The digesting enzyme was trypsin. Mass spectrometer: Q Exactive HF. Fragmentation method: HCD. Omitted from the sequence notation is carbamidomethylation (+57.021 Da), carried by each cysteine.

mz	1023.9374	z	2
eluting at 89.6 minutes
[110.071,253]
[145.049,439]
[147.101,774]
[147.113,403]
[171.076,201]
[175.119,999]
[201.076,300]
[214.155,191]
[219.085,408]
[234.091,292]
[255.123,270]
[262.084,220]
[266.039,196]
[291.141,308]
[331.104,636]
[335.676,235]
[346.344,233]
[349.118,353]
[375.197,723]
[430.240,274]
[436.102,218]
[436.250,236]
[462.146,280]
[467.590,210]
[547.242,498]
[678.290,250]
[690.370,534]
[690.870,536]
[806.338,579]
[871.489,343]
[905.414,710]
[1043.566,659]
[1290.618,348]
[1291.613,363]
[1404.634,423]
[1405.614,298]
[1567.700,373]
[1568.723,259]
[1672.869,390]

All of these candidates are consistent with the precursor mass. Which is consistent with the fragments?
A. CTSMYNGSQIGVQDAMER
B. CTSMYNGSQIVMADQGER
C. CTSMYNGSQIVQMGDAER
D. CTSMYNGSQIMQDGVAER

Option: C; peptide: CTSMYNGSQIVQMGDAER. Match counts for b and y ions: 7 for A, 8 for B, 11 for C and 8 for D.

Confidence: confident
Fragment matches: 175.119 y1 | 375.197 y3 | 905.414 y8 | 331.104 b3-18 | 806.338 y7 | 547.242 y5 | 1404.634 y13 | 1567.700 y14 | 1291.613 y12 isotope | 349.118 b3 | 1290.618 y12 | 234.091 a2 | 462.146 b4-18 | 678.290 y6 | 262.084 b2